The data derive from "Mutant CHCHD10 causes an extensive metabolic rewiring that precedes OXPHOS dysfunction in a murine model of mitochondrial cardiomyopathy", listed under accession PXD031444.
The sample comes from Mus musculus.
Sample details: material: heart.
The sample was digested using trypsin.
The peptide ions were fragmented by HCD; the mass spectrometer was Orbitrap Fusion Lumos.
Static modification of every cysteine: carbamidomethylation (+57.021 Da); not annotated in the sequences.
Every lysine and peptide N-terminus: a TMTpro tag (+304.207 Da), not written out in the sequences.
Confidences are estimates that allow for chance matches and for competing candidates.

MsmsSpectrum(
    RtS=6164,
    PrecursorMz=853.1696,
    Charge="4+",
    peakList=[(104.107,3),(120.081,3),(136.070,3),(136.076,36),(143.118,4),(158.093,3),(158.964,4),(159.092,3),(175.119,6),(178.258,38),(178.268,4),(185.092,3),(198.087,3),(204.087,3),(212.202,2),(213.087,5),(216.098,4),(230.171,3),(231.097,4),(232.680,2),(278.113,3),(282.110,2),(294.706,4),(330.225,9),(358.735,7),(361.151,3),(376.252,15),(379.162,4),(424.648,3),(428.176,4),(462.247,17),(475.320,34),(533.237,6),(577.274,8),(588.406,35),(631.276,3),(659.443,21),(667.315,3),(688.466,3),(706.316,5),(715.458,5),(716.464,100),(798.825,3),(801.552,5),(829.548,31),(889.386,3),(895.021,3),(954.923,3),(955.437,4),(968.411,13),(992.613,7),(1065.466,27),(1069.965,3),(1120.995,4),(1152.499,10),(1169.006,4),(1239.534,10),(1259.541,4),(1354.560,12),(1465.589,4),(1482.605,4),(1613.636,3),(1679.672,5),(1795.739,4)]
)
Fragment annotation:
| m/z | ion |
|---|---|
| 120.081 | immonium F |
| 136.076 | immonium Y |
| 158.093 | y1-NH3 |
| 159.092 | immonium W |
| 175.119 | y1 |
| 185.092 | internal SP |
| 198.087 | internal NT-H2O |
| 213.087 | internal PD |
| 216.098 | internal NT |
| 231.097 | internal TE |
| 278.113 | internal YN |
| 361.151 | internal YNT-H2O |
| 376.252 | b1 |
| 379.162 | internal YNT |
| 462.247 | y3 |
| 475.320 | b2 |
| 533.237 | y8^2 |
| 577.274 | y4 |
| 588.406 | b3 |
| 659.443 | b4 |
| 688.466 | a5 |
| 706.316 | y5 |
| 716.464 | b5 |
| 798.825 | y13-NH3^2 |
| 801.552 | a6 |
| 829.548 | b6 |
| 968.411 | y7 |
| 992.613 | b7 |
| 1065.466 | y8 |
| 1152.499 | y9 |
| 1239.534 | y10 |
| 1354.560 | y11 |
| 1465.589 | y12-NH3 |
| 1482.605 | y12 |
Rank 1: AVLAGIYNTTELVM[+15.9949]MQDSSPDFEDTWR - 70% / AVLAGIYNTTELVMM[+15.9949]QDSSPDFEDTWR - 20%
From protein: Ubiquinone biosynthesis protein COQ9, mitochondrial (Coq9, Q8K1Z0)
Species: Mus musculus
Measured neutral mass: 3408.649 Da